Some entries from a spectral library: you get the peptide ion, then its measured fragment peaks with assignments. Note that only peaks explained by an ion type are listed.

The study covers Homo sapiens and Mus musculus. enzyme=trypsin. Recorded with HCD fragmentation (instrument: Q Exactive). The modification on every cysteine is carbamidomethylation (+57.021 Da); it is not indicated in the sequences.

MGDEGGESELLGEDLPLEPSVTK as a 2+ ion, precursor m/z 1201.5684
129.102; 4 = y1-H2O+
130.086; 3 = y1-NH3+
147.113; 6 = y1+
185.093; 3 = PS internal
187.071; 4 = EG internal
244.093; 3 = EGG internal
245.076; 3 = DE internal
248.161; 14 = y2+
266.150; 3 = PSV-H2O internal
284.161; 3 = PSV internal
302.099; 4 = GDE internal
304.096; 7 = b3+
330.165; 3 = SEL internal
340.188; 7 = PLE internal
347.229; 6 = y3+
373.137; 3 = EGGE internal
385.207; 5 = PSVT internal
433.139; 4 = b4+
434.262; 4 = y4+
513.303; 5 = y5-H2O+
529.172; 3 = b6-H2O+
531.314; 100 = y5+
623.338; 3 = PLEPSV internal
642.346; 7 = y6-H2O+
658.211; 4 = b7-H2O+
660.356; 10 = y6+
676.225; 7 = b7+
745.245; 5 = b8-H2O+
763.253; 4 = b8+
870.494; 44 = y8+
874.293; 7 = b9-H2O+
892.301; 7 = b9+
983.581; 11 = y9+
1005.382; 8 = b10+
1098.608; 8 = y10+
1118.466; 6 = b11+
1227.646; 4 = y11+
1228.654; 5 = y11+ 13C
1284.669; 29 = y12+
1285.671; 38 = y12+ 13C
1397.750; 9 = y13+
1510.835; 4 = y14+
How sure: very high, 99%

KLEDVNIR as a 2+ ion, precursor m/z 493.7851
101.108; 10 = a1+
102.055; 14 = Imm-E
158.093; 13 = y1-NH3+
175.119; 100 = y1+
242.187; 17 = b2+
402.251; 11 = y3+
469.223; 27 = b4-NH3+
501.313; 33 = y4+
616.345; 27 = y5+
745.384; 79 = y6+
858.467; 76 = y7+
How sure: very high, 99%